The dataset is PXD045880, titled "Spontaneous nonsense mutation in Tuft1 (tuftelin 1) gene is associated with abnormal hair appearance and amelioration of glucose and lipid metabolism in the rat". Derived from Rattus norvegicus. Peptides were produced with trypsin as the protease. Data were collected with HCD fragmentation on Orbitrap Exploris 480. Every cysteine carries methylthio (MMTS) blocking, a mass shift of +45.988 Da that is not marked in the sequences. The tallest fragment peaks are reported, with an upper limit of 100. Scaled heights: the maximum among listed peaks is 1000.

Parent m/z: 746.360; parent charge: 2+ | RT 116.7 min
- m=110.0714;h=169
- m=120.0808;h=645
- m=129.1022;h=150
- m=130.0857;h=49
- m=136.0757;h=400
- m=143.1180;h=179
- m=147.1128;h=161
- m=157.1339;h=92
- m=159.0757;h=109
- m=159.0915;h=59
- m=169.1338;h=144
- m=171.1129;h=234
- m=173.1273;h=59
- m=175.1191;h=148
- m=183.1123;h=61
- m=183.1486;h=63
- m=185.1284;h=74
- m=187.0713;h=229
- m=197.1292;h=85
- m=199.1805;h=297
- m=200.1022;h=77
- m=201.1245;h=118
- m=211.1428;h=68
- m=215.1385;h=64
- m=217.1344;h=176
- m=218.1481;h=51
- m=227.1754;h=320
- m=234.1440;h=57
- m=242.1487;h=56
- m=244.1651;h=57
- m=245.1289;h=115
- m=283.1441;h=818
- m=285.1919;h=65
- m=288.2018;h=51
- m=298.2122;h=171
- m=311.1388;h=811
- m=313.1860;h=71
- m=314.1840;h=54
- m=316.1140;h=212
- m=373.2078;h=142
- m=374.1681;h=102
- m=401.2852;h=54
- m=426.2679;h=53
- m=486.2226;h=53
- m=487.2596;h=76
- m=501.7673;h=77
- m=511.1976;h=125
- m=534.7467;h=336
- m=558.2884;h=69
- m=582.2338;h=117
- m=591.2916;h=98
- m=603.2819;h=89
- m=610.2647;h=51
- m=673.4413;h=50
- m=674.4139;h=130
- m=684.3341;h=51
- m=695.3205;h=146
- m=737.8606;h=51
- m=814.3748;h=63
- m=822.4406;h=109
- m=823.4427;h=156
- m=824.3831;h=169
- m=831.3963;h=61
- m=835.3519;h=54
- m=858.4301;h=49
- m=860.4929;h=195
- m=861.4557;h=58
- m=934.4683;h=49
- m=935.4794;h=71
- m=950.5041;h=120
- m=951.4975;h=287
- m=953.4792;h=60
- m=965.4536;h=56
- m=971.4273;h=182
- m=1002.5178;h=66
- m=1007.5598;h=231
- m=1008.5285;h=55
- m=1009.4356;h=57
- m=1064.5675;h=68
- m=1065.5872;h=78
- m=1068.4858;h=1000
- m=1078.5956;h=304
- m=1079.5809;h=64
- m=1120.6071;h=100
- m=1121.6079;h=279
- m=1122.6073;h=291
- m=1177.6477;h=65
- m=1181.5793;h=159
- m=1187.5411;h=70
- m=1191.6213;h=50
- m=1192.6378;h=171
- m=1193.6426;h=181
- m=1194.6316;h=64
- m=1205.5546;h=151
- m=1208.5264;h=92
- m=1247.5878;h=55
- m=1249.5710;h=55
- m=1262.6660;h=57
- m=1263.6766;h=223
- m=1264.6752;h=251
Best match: YFLPFELACQSK
Reliability: 99%
Next best: n/a
Mods: only the fixed ones
Theoretical neutral mass: 1490.6938 Da
Cleavages seen: 8 of 11
Neutral mass: 1490.705 Da
Assigned peaks:
120.0808: immonium F
129.1022: y1-H2O
130.0857: y1-NH3
136.0757: immonium Y
147.1128: y1
234.1440: y2
283.1441: a2
311.1388: b2
374.1681: PFE internal
486.2226: y8 2+
511.1976: y4
534.7467: y9 2+
558.2884: PFELA internal
582.2338: y5
591.2916: y10 2+
695.3205: y6
971.4273: y8
1068.4858: y9
1181.5793: y10